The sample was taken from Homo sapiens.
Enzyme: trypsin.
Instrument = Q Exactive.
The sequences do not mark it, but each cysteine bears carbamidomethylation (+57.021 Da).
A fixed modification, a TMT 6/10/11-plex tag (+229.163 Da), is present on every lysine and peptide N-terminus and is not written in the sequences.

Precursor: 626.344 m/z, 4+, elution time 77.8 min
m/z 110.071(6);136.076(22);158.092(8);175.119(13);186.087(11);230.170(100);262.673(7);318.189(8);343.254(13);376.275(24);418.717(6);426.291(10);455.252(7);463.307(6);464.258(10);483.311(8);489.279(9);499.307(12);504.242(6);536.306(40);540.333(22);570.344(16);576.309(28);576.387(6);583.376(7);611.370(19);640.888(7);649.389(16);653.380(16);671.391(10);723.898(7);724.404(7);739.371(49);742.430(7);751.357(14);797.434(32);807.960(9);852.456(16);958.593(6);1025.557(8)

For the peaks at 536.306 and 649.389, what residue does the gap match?
Gap of 113.083 observed, consistent with residue mass 113.084 for leucine or isoleucine (L/I).

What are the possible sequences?
- PVGGAEGVEVPRS(ph)PVLLCK [confident]

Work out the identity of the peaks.
186.09 [int GGA]; 230.17 [tag ion]; 376.28 [y1]; 426.29 [b2]; 483.31 [b3]; 536.31 [y2]; 540.33 [b4]; 583.38 [a5]; 611.37 [b5]; 640.89 [y9-H3PO4++]; 649.39 [y3]; 723.90 [b13-H3PO4++]; 724.40 [b13-H3PO4++ 13C]; 797.43 [b7]; 958.59 [y6]